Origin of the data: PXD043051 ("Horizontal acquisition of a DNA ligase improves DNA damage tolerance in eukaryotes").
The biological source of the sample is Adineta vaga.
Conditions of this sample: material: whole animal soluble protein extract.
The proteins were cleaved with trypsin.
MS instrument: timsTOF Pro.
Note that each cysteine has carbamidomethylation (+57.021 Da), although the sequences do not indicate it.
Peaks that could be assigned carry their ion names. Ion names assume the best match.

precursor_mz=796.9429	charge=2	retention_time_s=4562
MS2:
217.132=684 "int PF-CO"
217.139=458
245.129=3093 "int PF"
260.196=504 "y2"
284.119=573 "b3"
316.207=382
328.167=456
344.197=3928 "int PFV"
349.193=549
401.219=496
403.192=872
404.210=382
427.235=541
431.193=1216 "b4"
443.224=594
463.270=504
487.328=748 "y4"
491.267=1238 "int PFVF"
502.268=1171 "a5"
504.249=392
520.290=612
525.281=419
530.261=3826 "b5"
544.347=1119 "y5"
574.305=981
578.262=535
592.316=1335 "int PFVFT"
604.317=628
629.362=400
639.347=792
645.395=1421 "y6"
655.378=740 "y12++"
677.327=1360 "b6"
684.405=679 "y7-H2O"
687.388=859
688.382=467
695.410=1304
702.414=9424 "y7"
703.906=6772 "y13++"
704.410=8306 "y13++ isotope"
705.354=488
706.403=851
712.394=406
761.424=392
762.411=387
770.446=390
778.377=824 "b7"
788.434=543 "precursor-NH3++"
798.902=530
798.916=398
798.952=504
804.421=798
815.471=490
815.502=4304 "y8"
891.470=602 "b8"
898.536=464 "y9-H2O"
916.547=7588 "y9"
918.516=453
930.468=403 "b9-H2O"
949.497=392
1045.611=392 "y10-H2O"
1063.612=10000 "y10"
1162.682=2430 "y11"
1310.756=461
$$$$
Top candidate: GEPFVFTIGTGQVIK
Confidence: near certain
Mods: none | Elemental formula: C75H117N17O21 | Calculated monoisotopic mass: 1591.8610 Da | Matched intensity: 79% | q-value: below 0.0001 | Observed mass: 1591.871 Da | Residues whose order the peaks leave open: G1-E2, Q12-V13, I14-K15